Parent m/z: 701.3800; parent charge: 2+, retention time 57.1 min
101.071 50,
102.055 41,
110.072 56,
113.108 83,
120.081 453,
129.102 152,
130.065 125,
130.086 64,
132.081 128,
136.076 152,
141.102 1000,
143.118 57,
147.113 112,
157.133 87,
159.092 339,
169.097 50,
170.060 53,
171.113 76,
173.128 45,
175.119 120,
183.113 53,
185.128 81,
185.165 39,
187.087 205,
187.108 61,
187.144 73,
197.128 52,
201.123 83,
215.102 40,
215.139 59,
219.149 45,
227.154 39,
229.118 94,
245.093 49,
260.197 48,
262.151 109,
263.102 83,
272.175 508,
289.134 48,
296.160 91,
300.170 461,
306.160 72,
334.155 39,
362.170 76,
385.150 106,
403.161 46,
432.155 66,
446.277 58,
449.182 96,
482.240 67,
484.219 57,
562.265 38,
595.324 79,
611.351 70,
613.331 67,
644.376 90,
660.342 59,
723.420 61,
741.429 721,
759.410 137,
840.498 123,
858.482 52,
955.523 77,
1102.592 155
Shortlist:
* IWFDVPPTWLK	99%
Chemical formula: C72H100N14O15
Precursor error: -2.7 ppm
Bonds covered: 8 of 10
Precursor neutral mass: 1400.745 Da
What each peak is: 147.113 is y1, 260.197 is y2, 446.277 is y3, 644.376 is y5, 741.429 is y6, 840.498 is y7, 955.523 is y8, 1102.592 is y9, 300.170 is b2, 562.265 is b4, 129.102 is y1-H2O, 130.086 is y1-NH3, 723.420 is y6-H2O, 272.175 is a2, 187.108 is int DV-CO, 197.128 is int VP, 215.102 is int DV, 263.102 is int FD, 296.160 is int PPT, 306.160 is int WF-CO, 334.155 is int WF, 362.170 is int FDV, 449.182 is int WFD, 482.240 is int PPTW, 595.324 is int PPTWL, 120.081 is imm. F, 159.092 is imm. W

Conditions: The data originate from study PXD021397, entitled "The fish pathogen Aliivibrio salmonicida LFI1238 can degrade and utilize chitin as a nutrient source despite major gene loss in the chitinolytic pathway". The origin of the sample is Aliivibrio salmonicida LFI1238. Conditions of this sample: strain: LFI1238; medium: minimal medium with 1% beta-chitin as sole carbon source; time: mid-exponential phase. Digestion enzyme: trypsin. Acquisition: HCD on Q Exactive.